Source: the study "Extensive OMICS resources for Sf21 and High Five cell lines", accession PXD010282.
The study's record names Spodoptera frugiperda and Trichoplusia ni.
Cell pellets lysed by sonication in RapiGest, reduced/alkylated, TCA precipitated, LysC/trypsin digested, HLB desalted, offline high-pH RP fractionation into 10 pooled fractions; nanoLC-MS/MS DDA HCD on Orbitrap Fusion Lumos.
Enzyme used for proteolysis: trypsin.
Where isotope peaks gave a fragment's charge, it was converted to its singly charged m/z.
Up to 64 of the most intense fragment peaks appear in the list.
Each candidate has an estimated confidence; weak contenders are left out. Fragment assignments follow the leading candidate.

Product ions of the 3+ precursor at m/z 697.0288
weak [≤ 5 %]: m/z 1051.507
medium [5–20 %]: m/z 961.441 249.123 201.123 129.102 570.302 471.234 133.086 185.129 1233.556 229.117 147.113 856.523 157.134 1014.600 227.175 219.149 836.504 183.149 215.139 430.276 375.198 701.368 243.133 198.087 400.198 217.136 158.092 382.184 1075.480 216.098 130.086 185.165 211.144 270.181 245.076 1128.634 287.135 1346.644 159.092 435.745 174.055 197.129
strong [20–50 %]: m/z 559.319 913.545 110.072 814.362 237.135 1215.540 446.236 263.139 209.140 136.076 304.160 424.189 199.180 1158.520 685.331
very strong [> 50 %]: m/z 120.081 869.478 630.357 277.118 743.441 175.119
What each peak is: {"F immonium": 120.081, "y6": 630.357, "internal-EF": 277.118, "y7": 743.441, "y1": 175.119, "y5": 559.319, "y9": 913.545, "H immonium": 110.072, "b2": 237.135, "b11-H2O": 1215.540, "y4": 446.236, "internal-VY": 263.139, "a2": 209.140, "Y immonium": 136.076, "y2": 304.160, "internal-LI-CO": 199.180, "b10-H2O": 1158.520, "b6": 685.331, "b8": 961.441, "internal-EF-CO": 249.123, "b5": 570.302, "b4": 471.234, "internal-IA": 185.129, "b11": 1233.556, "y8": 856.523, "internal-IA-CO": 157.134, "y10": 1014.600, "internal-LI": 227.175, "y3": 375.198, "internal-NT-H2O": 198.087, "b3": 400.198, "y1-NH3": 158.092, "b3-H2O": 382.184, "b9": 1075.480, "internal-NT": 216.098, "internal-DE": 245.076, "y11": 1128.634, "y2-NH3": 287.135, "b12": 1346.644}
Peptide call: HVYAVDEFNTGLIALAAER - 99%
Modifications: none; Mass error: +0.3 ppm; Matched intensity: 72%; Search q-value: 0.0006; Order not fixed by the main ion series: H1-V2, E7-F8